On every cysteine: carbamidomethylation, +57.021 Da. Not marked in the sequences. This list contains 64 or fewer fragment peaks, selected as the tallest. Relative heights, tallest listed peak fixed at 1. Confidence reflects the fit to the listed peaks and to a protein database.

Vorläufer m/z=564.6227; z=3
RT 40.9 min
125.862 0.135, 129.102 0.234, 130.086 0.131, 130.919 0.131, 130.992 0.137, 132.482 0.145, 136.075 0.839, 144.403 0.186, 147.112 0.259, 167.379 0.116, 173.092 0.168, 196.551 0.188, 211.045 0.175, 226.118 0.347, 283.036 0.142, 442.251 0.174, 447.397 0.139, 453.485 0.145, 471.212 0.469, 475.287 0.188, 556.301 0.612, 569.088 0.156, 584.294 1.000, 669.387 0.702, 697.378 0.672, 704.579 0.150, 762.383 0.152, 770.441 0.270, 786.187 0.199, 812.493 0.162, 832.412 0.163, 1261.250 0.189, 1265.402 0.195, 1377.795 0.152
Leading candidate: RGPCIIYNQDAGVTK
Confidence: 0.90
Competing matches: none in contention
PTMs: only the fixed ones; Elemental formula: C72H118N22O23S; Calculated monoisotopic mass: 1690.8461 Da; Intensity explained: 57%; Bonds covered: 6 of 14; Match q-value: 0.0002; From protein: Ribosomal protein L4 (RPL4, A0A671VF19); Position in protein: 205-219; Residues whose order the peaks leave open: R1-C4, N8-D10, A11-T14
Matched peaks: 129.102 y1-H2O; 130.086 y1-NH3; 136.075 imm. Y; 147.112 y1; 471.212 b4; 475.287 y5; 556.301 a5; 584.294 b5; 669.387 a6; 697.378 b6; 832.412 y8

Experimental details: The sample material stems from Sparus aurata. The digest was prepared with trypsin. Acquisition was done on Q Exactive.